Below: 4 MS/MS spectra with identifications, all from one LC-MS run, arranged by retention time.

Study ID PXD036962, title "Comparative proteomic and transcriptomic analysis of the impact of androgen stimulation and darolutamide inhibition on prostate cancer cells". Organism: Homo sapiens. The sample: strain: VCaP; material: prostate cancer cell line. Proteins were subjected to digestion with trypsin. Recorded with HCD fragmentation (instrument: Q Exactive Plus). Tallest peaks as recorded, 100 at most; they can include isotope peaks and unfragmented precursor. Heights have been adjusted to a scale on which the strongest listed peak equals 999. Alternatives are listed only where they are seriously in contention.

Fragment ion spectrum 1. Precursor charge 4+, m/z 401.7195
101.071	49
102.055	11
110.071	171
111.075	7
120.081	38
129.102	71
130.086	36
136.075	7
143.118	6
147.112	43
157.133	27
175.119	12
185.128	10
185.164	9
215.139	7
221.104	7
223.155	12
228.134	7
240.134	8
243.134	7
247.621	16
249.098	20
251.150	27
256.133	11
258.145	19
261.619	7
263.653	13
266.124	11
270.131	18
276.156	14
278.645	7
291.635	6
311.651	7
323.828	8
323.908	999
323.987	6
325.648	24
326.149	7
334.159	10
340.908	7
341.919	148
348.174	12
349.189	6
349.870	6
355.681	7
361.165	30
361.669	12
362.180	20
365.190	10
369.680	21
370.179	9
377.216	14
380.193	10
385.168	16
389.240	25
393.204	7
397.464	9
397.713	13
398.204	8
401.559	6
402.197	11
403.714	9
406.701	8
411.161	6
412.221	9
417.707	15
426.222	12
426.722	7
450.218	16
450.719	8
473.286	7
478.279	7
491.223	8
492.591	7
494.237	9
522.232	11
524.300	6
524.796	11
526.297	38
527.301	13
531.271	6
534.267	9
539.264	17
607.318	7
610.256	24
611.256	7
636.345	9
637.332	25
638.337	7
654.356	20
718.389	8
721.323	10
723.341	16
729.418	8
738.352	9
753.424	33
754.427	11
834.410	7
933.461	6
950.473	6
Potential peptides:
1. KGSEHQAIVQHLEK (prob. 0.99)
Modifications: none
Mass error: +0.7 ppm
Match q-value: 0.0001
Identified fragments: [(110.071, "H immonium"), (129.102, "y1-18"), (101.071, "Q immonium"), (147.112, "y1"), (526.297, "y4"), (130.086, "y1-17"), (753.424, "y6"), (361.165, "b7-17^2"), (389.240, "y3"), (637.332, "y5-17"), (325.648, "b6-17^2"), (369.680, "b7^2"), (362.180, "internal HLE-18"), (654.356, "y5"), (258.145, "y2-18"), (270.131, "b5^2"), (385.168, "b4-17"), (417.707, "b8-17^2"), (276.156, "y2"), (377.216, "y6^2"), (527.301, "y4 iso1"), (263.653, "y4^2"), (397.713, "parent-17^4 iso1"), (426.222, "b8^2"), (361.669, "b7-17^2 iso1"), (522.232, "b5-17"), (102.055, "E immonium"), (754.427, "y6 iso1"), (524.796, "y9-17^2"), (334.159, "b6^2"), (380.193, "internal HLE"), (721.323, "b7-17"), (636.345, "y5-18"), (738.352, "b7"), (370.179, "b7^2 iso1"), (397.464, "parent-17^4"), (111.075, "H immonium iso1"), (261.619, "b5-17^2"), (834.410, "b8-17"), (638.337, "y5-17 iso1"), (478.279, "internal IVQH"), (492.591, "y13^3"), (326.149, "b6-17^2 iso1"), (426.722, "b8^2 iso1"), (524.300, "y9-18^2"), (531.271, "b10-17^2"), (411.161, "internal GSEH")]

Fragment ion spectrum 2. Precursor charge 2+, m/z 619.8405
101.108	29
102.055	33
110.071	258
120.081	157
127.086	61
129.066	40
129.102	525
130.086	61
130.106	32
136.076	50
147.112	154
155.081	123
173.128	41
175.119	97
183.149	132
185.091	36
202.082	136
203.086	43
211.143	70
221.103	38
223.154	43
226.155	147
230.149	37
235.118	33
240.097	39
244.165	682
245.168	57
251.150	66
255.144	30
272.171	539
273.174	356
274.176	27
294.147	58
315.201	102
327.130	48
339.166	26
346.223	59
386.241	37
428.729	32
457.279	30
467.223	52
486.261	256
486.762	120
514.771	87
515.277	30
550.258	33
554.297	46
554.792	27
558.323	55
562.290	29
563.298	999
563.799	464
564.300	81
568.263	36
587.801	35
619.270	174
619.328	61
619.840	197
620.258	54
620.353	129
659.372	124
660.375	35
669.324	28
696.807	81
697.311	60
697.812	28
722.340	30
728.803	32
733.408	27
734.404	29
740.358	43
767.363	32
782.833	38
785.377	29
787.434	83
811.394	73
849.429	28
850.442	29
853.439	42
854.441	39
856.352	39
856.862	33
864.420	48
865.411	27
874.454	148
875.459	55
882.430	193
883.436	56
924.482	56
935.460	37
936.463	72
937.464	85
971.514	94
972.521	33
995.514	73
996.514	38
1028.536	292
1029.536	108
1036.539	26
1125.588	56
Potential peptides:
1. IPGPSQTTAAAPK (prob. 0.99)
Modifications: none
Mass error: -0.2 ppm
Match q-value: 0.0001
Identified fragments: [(563.298, "y12^2"), (244.165, "y2"), (129.102, "y1-18"), (563.799, "y12^2 iso1"), (1028.536, "y11"), (486.261, "y10^2"), (619.840, "parent^2"), (147.112, "y1"), (874.454, "y9"), (226.155, "y2-18"), (183.149, "a2"), (659.372, "y7"), (155.081, "internal PG"), (486.762, "y10^2 iso1"), (1029.536, "y11 iso1"), (315.201, "y3"), (971.514, "y10"), (514.771, "y11^2"), (787.434, "y8"), (564.300, "y12^2 iso2"), (995.514, "b11"), (211.143, "b2"), (127.086, "internal PG-28"), (130.086, "y1-17"), (245.168, "y2 iso1"), (924.482, "b10"), (1125.588, "y12"), (875.459, "y9 iso1"), (558.323, "y6"), (467.223, "internal PGPSQ"), (554.297, "y12-18^2"), (853.439, "b9"), (854.441, "b9 iso1"), (996.514, "b11 iso1"), (386.241, "y4"), (185.091, "internal PS"), (660.375, "y7 iso1"), (972.521, "y10 iso1"), (428.729, "y9-18^2"), (130.106, "y1-18 iso1"), (457.279, "y5"), (515.277, "y11^2 iso1"), (101.108, "K immonium"), (339.166, "internal PGPS")]

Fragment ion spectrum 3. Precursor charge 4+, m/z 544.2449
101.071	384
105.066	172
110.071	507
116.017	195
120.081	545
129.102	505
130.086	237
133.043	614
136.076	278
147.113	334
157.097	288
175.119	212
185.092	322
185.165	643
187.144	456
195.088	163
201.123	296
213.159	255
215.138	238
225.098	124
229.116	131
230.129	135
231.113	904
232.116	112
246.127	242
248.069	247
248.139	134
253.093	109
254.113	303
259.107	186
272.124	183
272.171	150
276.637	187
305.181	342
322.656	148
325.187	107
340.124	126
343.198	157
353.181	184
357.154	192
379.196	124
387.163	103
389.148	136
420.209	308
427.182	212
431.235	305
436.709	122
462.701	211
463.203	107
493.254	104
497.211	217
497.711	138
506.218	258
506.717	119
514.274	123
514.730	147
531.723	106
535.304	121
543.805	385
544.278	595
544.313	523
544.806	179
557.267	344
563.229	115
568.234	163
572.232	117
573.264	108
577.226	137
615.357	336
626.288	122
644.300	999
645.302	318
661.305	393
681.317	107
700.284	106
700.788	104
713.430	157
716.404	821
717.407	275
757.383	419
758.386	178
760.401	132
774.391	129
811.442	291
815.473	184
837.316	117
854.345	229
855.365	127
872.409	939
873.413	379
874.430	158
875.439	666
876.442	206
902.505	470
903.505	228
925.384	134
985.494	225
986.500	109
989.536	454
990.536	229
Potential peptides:
1. QFQGHTDGASC(cam)IDISHDGTK (prob. 0.99)
Modifications: carbamidomethylation on C11
Mass error: +0.5 ppm
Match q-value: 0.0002
Identified fragments: [(644.300, "y6"), (872.409, "y8"), (133.043, "C(cam) immonium"), (120.081, "F immonium"), (110.071, "H immonium"), (129.102, "y1-18"), (757.383, "y7"), (101.071, "a1"), (873.413, "y8 iso1"), (557.267, "y5"), (305.181, "y3"), (147.113, "y1"), (645.302, "y6 iso1"), (420.209, "y4"), (506.218, "b10-18^2"), (130.086, "y1-17"), (854.345, "b8-17"), (985.494, "y9"), (427.182, "b8-18^2"), (462.701, "b9-18^2"), (259.107, "b2-17"), (758.386, "y7 iso1"), (322.656, "y6^2"), (389.148, "internal C(cam)ID"), (925.384, "b9-17"), (248.139, "a2"), (340.124, "internal SHD"), (379.196, "y7^2"), (626.288, "y6-18"), (436.709, "y8^2"), (506.717, "b10-18^2 iso1"), (986.500, "y9 iso1"), (573.264, "y10^2"), (463.203, "b9-18^2 iso1"), (700.284, "b13-18^2"), (493.254, "y9^2"), (700.788, "b13-18^2 iso1"), (387.163, "b3-17")]

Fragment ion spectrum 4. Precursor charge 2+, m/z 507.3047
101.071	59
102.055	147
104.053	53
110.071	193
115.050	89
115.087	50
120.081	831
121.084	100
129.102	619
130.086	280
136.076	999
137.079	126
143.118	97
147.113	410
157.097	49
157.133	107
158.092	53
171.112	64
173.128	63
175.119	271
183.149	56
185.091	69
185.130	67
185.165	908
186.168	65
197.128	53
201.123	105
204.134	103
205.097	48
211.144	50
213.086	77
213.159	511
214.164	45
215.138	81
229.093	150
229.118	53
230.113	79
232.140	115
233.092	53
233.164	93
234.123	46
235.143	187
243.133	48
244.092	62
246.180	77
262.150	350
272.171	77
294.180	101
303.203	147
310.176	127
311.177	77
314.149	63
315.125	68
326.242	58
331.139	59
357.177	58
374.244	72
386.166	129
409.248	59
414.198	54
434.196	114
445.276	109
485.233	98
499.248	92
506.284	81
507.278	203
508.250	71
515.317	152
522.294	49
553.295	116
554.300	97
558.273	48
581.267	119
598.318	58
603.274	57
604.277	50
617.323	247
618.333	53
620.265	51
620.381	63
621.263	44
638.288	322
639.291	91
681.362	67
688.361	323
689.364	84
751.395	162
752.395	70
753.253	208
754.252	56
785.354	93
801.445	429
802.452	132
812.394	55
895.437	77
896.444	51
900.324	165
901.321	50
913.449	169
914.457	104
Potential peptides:
1. IVLAGDAAVGK (prob. 0.99)
Modifications: none
Mass error: +3.1 ppm
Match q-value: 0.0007
Identified fragments: [(185.165, "a2"), (129.102, "y1-18"), (213.159, "b2"), (801.445, "y9"), (147.113, "y1"), (688.361, "y8"), (130.086, "y1-17"), (617.323, "y7"), (303.203, "y3"), (802.452, "y9 iso1"), (445.276, "y5"), (204.134, "y2"), (689.364, "y8 iso1"), (186.168, "a2 iso1"), (244.092, "internal AGD"), (326.242, "b3"), (357.177, "internal LAGD"), (214.164, "b2 iso1")]